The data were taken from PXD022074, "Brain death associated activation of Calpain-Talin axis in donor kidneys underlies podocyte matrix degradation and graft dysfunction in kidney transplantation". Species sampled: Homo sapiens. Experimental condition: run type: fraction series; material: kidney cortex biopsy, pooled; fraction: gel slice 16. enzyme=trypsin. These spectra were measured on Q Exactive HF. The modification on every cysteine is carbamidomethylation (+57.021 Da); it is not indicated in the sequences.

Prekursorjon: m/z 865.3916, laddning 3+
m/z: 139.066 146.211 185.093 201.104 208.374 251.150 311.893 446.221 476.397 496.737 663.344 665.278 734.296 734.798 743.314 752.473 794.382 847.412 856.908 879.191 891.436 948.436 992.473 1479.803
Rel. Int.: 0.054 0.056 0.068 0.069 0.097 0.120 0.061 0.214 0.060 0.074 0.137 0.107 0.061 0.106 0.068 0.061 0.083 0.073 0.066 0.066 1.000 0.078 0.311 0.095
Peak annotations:
mz,ion
663.344,y6
794.382,y7
891.436,y8
446.221,y8++
992.473,y9
185.093,b2
665.278,b12++
743.314,b14-H2O++
Sequences that fit:
1) SPGTGEWHTFNDSSVTPMSSSQVR (confidence 0.90)
Mods: none
Calculated monoisotopic mass: 2593.1503 Da
Share of listed intensity explained: 62%
Cleavages seen: 6 of 23
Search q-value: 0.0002
From protein: Ubiquitin carboxyl-terminal hydrolase 2 (USP2, O75604)
Species: Homo sapiens
Measured neutral mass: 2593.153 Da
Order not shown by the fragments: S1-P2, G3-D12, S13-V15, S19-R24